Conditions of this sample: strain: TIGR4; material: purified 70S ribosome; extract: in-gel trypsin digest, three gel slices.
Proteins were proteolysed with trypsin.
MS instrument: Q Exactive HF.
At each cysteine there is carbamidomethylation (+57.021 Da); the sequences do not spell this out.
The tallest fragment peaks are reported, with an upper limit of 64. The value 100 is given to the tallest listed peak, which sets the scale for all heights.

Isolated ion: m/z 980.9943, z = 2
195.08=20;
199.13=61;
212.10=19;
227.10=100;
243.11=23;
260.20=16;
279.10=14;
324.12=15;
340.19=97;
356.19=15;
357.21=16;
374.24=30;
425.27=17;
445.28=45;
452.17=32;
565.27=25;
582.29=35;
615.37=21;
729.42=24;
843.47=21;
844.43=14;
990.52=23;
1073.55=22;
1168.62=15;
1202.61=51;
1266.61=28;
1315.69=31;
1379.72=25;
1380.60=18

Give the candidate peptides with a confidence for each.
GANPELIEM(+15.99)FNNGLANLK
Match confidence: 99%

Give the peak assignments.
243.11 [b3], 260.20 [y2], 340.19 [internal PEL], 356.19 [internal NGLA], 374.24 [y3], 445.28 [y4], 452.17 [b5-NH3], 565.27 [b6-NH3], 582.29 [b6], 615.37 [y6], 729.42 [y7], 843.47 [y8], 990.52 [y9], 1202.61 [y11-CH4SO], 1266.61 [y11], 1379.72 [y12]

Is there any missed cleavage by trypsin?
None.